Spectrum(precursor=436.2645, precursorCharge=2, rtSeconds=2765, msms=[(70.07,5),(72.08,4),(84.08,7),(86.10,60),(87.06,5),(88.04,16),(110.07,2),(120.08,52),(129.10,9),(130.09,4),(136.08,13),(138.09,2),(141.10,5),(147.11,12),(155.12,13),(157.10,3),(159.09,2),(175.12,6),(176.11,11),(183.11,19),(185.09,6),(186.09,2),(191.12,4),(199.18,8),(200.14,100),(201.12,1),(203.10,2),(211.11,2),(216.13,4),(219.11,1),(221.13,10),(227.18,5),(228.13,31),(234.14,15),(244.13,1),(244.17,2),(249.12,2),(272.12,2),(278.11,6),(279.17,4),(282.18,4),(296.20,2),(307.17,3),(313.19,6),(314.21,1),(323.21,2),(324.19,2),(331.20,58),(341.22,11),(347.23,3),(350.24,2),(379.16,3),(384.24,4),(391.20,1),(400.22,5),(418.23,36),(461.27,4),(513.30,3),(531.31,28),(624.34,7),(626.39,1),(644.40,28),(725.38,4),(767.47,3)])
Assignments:
* 70.07 = P immonium
* 84.08 = K-NH3 immonium
* 86.10 = L/I immonium
* 87.06 = a1
* 129.10 = y1-H2O
* 130.09 = y1-NH3
* 147.11 = y1
* 157.10 = int(SP-CO)
* 183.11 = int(IS-H2O)
* 185.09 = int(SP)
* 199.18 = int(LI-CO)
* 200.14 = a2
* 201.12 = int(IS)
* 211.11 = b2-NH3
* 216.13 = y2-H2O
* 227.18 = int(LI)
* 228.13 = b2
* 234.14 = y2
* 272.12 = int(SPS)
* 296.20 = int(IIS-H2O)
* 313.19 = y3-H2O
* 314.21 = int(IIS)
* 323.21 = b3-H2O
* 324.19 = b3-NH3
* 331.20 = y3
* 341.22 = b3
* 400.22 = y4-H2O
* 418.23 = y4
* 513.30 = y5-H2O
* 531.31 = y5
* 626.39 = y6-H2O
* 644.40 = y6
Top hit: NLIISPSK
Match confidence: 0.99
Competing matches: n/a
Modifications: none
Formula: C39H70N10O12
Calculated mass: 870.5175 Da
Mass error: -3.5 ppm
Cleavages seen: 6 of 7
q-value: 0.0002
Protein match: Putative lipoprotein (PBR_0861, D8E0N4)
Location: 162-169
Organism: Segatella baroniae
Precursor neutral mass: 870.514 Da
Stretches of unproven order: N1-L2
Probable second peptide in the scan: FTYNLSK/2 at m/z 436.73, with b2 249.12, y3 347.23, y4 461.27, y5 624.34, y6 725.38

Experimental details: In terms of species, the sample is from Segatella baroniae B14. Sample conditions: strain: B14; material: cells; medium: M2-B. Digestion of the proteins employed trypsin. The mass spectrometer used was Q Exactive HF, with HCD as the fragmentation method.